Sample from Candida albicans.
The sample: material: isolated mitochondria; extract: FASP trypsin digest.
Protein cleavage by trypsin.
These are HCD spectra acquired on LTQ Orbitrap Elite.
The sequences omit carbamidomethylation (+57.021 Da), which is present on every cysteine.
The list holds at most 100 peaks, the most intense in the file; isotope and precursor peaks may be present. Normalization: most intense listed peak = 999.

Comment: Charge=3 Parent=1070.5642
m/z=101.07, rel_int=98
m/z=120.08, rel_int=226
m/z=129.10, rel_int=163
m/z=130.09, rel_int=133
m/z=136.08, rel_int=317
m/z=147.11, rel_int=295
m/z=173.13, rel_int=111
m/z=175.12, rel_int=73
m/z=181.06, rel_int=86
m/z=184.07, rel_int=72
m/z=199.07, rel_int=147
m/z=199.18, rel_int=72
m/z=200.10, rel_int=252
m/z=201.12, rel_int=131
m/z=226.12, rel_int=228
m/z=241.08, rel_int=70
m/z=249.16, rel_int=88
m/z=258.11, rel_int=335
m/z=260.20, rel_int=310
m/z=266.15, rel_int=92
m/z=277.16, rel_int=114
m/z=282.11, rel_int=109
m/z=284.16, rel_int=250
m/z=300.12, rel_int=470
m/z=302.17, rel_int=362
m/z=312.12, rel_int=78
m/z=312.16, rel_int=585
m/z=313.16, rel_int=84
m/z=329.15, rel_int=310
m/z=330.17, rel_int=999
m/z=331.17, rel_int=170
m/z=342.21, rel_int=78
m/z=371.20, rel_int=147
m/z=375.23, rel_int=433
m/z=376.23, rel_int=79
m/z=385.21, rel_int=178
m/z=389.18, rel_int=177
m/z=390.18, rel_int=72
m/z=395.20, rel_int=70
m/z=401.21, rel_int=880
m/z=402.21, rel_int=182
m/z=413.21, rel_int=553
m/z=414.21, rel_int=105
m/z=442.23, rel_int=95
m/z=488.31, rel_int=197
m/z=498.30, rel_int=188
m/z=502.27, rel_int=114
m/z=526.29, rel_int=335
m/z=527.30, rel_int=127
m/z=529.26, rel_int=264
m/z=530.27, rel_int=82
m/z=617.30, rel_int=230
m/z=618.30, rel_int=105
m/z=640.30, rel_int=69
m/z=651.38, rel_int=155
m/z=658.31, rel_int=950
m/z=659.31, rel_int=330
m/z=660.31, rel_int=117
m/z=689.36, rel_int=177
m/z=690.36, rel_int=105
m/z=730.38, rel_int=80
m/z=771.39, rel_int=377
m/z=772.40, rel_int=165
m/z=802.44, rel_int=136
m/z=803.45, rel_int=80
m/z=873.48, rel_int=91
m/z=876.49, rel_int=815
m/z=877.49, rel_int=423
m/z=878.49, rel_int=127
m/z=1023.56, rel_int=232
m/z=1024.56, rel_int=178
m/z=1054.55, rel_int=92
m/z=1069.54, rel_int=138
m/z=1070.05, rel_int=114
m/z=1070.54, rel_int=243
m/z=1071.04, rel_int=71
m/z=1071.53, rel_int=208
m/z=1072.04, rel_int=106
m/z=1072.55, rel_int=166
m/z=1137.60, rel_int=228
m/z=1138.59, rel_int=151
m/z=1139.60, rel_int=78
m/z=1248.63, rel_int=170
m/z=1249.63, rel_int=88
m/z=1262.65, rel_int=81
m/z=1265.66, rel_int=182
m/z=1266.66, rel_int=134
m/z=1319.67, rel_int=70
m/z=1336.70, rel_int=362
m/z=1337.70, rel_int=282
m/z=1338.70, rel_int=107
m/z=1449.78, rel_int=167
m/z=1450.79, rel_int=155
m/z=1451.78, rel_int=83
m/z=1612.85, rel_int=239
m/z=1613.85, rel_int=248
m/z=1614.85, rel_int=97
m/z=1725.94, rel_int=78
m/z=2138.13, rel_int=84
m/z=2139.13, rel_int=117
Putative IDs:
  (+42.01)-SSIAQELSTLPSDLIYLAQNFPQYIDLK (confidence 0.99)
Calculated mass: 3208.6544 Da
Intensity explained: 85%
Backbone bonds with an ion: 19 of 27
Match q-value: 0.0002
Source protein: Phosphatidyl-N-methylethanolamine N-methyltransferase (OPI3, A0A1D8PKM5)
Location: 2-29
Organism: Candida albicans
Measured neutral mass: 3208.671 Da
Residues whose order the peaks leave open: S1-I3, S8-L10, P11-L14, P22-Q23
Annotation:
- y1+, 147.11
- y2+, 260.20
- y3+, 375.23
- y4+, 488.31
- y5+, 651.38
- y7+, 876.49
- y8+, 1023.56
- y9+, 1137.60
- y10+, 1265.66
- y11+, 1336.70
- y12+, 1449.78
- y13+, 1612.85
- y14+, 1725.94
- y18+, 2138.13
- b3+, 330.17
- b4+, 401.21
- b5+, 529.26
- b6+, 658.31
- b7+, 771.39
- y1-H2O+, 129.10
- y1-NH3+, 130.09
- y10-NH3+, 1248.63
- y11-NH3+, 1319.67
- b2-H2O+, 199.07
- b3-H2O+, 312.16
- b6-H2O+, 640.30
- b10-H2O+, 1054.55
- a3+, 302.17
- internal SI-CO, 173.13
- internal AQ, 200.10
- internal SI, 201.12
- internal PQ, 226.12
- internal IY-CO, 249.16
- internal QE, 258.11
- internal IY, 277.16
- internal PSD-H2O, 282.11
- internal PSD, 300.12
- internal AQE, 329.15
- internal DLI, 342.21
- internal QEL, 371.20
- internal PQY, 389.18
- internal LPSD, 413.21
- internal IAQE, 442.23
- internal PQYI, 502.27
- internal PSDLI, 526.29
- internal PQYID, 617.30
- internal PSDLIY, 689.36
- internal PQYIDL, 730.38
- imm Q, 101.07
- imm F, 120.08
- imm Y, 136.08
- b3-H2O+ M+1, 313.16
- b3+ M+1, 331.17
- y3+ M+1, 376.23
- internal PQY M+1, 390.18
- b4+ M+1, 402.21
- internal LPSD M+1, 414.21
- internal PSDLI M+1, 527.30
- b5+ M+1, 530.27
- internal PQYID M+1, 618.30
- b6+ M+1, 659.31
- b6+ M+2, 660.31
- internal PSDLIY M+1, 690.36
- b7+ M+1, 772.40
- y7+ M+1, 877.49
- y7+ M+2, 878.49
- y8+ M+1, 1024.56
- y10-NH3+ M+1, 1249.63
- y10+ M+1, 1266.66
- y11+ M+1, 1337.70
- y11+ M+2, 1338.70
- y12+ M+1, 1450.79
- y13+ M+1, 1613.85
- y13+ M+2, 1614.85
- y18+ M+1, 2139.13